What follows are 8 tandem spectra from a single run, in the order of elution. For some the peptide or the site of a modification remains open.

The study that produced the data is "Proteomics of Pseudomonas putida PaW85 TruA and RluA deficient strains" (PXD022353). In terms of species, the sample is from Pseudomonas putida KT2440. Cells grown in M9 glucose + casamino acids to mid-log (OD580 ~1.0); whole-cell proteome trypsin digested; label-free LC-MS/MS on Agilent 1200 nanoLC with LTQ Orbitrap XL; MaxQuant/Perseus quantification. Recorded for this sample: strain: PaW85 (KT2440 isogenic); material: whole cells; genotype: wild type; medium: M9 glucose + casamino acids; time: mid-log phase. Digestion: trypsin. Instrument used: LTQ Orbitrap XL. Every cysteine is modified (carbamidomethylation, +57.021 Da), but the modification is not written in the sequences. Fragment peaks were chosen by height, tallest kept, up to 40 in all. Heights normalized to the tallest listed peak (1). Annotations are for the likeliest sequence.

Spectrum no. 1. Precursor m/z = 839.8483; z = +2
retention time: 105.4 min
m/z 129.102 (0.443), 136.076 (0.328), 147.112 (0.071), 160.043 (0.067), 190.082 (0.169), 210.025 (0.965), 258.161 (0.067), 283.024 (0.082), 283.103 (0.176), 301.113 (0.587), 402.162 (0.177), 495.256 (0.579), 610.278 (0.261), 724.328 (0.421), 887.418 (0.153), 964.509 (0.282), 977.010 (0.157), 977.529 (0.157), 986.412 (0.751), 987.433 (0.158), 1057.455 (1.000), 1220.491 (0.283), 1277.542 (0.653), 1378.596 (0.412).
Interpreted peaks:
y1 +K	147.112
y5	495.256
y6 +N(deam)	610.278
y7 +N	724.328
y9 +FD	986.412
y10 +A	1057.455
y12 +GY	1277.542
y13 +T	1378.596
b3 +NGE	301.113
b4 +T	402.162
y1-H2O	129.102
b3-H2O	283.103
imm Y	136.076
First choice: NGETGYAFDNN(deam)GGYAK (prob. 98%)

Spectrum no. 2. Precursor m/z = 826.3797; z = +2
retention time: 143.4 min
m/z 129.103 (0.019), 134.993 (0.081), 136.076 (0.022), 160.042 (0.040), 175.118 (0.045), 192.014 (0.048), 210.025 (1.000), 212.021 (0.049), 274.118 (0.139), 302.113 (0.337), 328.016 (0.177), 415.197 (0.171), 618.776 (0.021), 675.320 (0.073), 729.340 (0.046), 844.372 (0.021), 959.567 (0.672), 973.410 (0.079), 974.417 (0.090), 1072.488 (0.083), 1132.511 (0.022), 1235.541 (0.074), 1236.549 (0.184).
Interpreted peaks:
y1 +R	175.118
y6	729.340
y7 +D	844.372
y8 +E	973.410
y9 +V	1072.488
y10 +Y	1235.541
b2 +DW	302.113
b3 +L	415.197
a2	274.118
imm Y	136.076
y8 M+1	974.417
y10 M+1	1236.549
First choice: DWLYVEDHCSGIR as its M+2 isotope (prob. 99%)

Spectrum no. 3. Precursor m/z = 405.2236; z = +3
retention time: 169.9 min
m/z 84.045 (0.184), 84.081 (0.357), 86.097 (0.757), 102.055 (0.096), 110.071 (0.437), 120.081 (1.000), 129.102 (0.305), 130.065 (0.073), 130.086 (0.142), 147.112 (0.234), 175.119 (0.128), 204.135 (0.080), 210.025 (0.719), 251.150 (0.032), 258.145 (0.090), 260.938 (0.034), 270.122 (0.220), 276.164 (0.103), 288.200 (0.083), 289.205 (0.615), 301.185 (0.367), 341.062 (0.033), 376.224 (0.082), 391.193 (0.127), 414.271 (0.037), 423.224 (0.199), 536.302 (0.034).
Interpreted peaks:
y1 +K	147.112
y2 +G	204.135
y3 +P	301.185
y4 +L	414.271
y5++ +H	276.164
y7++ +SL	376.224
y1-H2O	129.102
y1-NH3	130.086
b6-H2O++	391.193
internal LH	251.150
imm Q-NH3	84.045
imm K-NH3	84.081
imm L/I	86.097
imm H	110.071
imm F	120.081
First choice: QWFSLHLPGK as its M+1 isotope (prob. 99%)

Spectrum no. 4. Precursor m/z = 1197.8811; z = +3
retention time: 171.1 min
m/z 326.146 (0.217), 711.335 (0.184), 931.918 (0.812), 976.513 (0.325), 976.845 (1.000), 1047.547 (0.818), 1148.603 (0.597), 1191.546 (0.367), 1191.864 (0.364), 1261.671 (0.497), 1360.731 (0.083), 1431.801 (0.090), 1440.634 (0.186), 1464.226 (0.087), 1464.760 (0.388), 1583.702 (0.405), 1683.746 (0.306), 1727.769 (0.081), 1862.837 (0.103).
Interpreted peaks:
y14	1862.837
y14++	931.918
b3 +SHT	326.146
b7	711.335
b18	1727.769
parent-NH3+++	1191.546
First choice: SHTVSAQGGITCAIASADPNDDWRWHMYDTVK as its M+2 isotope (prob. 40%) or SHTVSAQ(deam)GGITCAIASADPNDDWRWHMYDTVK as its M+1 isotope (prob. 15%)
Either deamidation, or the instrument picked a heavier isotope.

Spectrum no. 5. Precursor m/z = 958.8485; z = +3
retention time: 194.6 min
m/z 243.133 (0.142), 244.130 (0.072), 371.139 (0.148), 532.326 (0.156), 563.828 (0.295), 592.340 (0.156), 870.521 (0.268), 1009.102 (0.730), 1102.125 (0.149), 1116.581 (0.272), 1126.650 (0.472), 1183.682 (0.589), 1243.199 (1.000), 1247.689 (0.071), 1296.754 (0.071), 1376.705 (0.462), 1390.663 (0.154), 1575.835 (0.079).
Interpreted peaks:
y12	1126.650
y12++	563.828
y13 +G	1183.682
y13++	592.340
y14 +I	1296.754
y21++	1009.102
y23++ +AD	1102.125
y26++ +PGQ	1243.199
b3-H2O	371.139
internal VGS	244.130
First choice: EVCPGQADPSRPALVIGPGTGLGVGSLLR as its M+1 isotope (prob. 60%)

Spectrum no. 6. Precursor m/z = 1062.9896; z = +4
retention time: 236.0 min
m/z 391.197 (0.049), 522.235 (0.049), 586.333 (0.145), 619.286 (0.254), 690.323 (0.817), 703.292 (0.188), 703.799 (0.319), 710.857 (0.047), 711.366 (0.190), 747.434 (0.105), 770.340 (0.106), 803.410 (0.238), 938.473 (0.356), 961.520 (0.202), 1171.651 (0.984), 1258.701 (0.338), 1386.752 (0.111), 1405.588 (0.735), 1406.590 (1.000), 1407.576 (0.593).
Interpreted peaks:
y7	747.434
y9 +DV	961.520
y11 +PI	1171.651
y11++	586.333
y12 +S	1258.701
y13 +Q	1386.752
b7-H2O	770.340
First choice: EPISMETPIGDDEDSHLGDFIEDSTMQSPIDVATVESLK as its M+1 isotope (prob. 60%)

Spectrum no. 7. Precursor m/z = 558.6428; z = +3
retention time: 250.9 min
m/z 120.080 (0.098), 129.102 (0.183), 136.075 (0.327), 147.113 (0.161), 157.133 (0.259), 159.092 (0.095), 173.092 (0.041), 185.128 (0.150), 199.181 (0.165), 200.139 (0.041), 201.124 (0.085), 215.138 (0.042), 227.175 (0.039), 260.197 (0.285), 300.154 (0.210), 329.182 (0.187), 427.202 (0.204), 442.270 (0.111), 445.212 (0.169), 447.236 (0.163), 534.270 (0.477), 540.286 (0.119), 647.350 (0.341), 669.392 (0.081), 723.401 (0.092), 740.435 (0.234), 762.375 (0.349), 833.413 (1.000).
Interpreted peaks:
y1 +K	147.113
y4 +GGW	447.236
y5 +S	534.270
y6 +L	647.350
y7 +D	762.375
y8 +A	833.413
b2 +LT	215.138
b3 +N	329.182
b4 +L	442.270
b6 +LN	669.392
b7 +A	740.435
y1-H2O	129.102
b7-NH3	723.401
internal LL-CO	199.181
internal LS	201.124
internal LL	227.175
internal ADL	300.154
imm W	159.092
First choice: LTNLLNAVADLSGGWK as its M+2 isotope (prob. 99%)

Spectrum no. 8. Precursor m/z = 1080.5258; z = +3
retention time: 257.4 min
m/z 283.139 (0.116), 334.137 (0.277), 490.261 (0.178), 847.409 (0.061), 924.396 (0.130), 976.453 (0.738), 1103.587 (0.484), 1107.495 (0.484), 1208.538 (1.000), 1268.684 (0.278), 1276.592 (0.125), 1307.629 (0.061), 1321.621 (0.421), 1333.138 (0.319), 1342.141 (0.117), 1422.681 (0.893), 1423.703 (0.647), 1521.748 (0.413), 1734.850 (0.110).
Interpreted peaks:
y4	490.261
y7 +DEI	847.409
y8 +E	976.453
y9 +M	1107.495
y10 +T	1208.538
y11 +L	1321.621
y12 +T	1422.681
y13 +V	1521.748
internal PGQ	283.139
First choice: SIVTYEGELENAGPGQAVTLTMEDEIDISR as its M+2 isotope (prob. 85%)